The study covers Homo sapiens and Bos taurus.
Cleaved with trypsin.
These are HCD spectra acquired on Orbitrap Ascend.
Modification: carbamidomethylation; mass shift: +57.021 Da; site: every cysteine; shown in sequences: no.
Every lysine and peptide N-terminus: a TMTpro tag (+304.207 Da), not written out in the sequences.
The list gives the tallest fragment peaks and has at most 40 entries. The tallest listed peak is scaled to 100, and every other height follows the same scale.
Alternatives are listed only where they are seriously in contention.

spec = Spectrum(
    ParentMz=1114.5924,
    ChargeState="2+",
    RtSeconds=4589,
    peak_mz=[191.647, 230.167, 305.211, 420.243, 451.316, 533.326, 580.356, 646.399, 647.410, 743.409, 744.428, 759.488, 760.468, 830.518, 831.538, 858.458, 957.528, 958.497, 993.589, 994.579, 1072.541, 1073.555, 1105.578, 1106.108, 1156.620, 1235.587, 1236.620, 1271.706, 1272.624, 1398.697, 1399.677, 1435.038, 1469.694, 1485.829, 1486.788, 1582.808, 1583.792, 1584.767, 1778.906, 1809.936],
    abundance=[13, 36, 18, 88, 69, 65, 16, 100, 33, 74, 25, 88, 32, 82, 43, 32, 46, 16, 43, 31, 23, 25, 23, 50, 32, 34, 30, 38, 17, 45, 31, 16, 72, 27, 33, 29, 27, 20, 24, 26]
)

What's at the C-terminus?
K = lysine.

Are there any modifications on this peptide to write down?
None.

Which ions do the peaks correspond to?
451.316 [y1+], 580.356 [y2+], 858.458 [y4+], 957.528 [y5+], 1072.541 [y6+], 1398.697 [y8+], 1469.694 [y9+], 1582.808 [y10+], 420.243 [b1+], 533.326 [b2+], 646.399 [b3+], 759.488 [b4+], 830.518 [b5+], 993.589 [b6+], 1271.706 [b8+], 1105.578 [parent-H2O++], 1106.108 [parent-NH3++], 305.211 [whole tag]

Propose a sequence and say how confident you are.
{"DLLIAYYDVDYEK": 0.99}

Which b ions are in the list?
b1, b2, b3, b4, b5, b6 and b8.

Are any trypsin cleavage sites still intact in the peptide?
None.